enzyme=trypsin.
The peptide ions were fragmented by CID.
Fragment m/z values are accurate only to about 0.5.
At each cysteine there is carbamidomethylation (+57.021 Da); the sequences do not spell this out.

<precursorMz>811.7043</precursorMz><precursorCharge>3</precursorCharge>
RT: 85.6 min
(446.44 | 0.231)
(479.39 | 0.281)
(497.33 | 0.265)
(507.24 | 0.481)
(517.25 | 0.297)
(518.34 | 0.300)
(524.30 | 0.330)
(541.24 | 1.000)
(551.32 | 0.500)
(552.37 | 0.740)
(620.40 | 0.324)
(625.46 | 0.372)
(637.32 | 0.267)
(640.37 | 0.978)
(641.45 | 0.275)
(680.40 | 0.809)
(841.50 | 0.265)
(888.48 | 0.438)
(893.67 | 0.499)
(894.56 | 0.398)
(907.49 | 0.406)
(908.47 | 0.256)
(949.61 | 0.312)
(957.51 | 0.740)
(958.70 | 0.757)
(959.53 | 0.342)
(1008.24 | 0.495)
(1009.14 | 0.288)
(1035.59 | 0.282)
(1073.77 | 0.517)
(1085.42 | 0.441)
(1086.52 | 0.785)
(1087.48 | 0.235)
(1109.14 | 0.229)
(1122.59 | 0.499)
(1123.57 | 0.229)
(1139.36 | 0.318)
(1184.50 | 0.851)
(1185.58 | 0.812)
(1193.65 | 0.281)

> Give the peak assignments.
| m/z | ion |
|---|---|
| 541.24 | y5 |
| 640.37 | y6 |
| 957.51 | y9 |
| 479.39 | y9^2+ |
| 1086.52 | y10 |
| 625.46 | y11^2+ |
| 958.70 | y17^2+ |
| 1008.24 | y18^2+ |
| 1073.77 | y19^2+ |
| 1139.36 | y20^2+ |
| 518.34 | b5 |
| 1085.42 | b10 |
| 1184.50 | b11 |
| 641.45 | y6 iso1 |
| 1087.48 | y10 iso1 |

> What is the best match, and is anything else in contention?
GVMMVEHGDEVYEGM[+15.9949]IVGEHAK [firm, 99%]

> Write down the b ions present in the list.
b5, b10 and b11.

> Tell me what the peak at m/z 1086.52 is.
At m/z 1086.52 the ion is y10, which denotes the last 10 residues (EGMIVGEHAK), charge 1+.

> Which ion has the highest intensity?
Peak m/z 541.24 -> y5: the last 5 residues (GEHAK), charge 1+.

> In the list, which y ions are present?
y5, y6, y9, y10, y11, y17, y18, y19 and y20.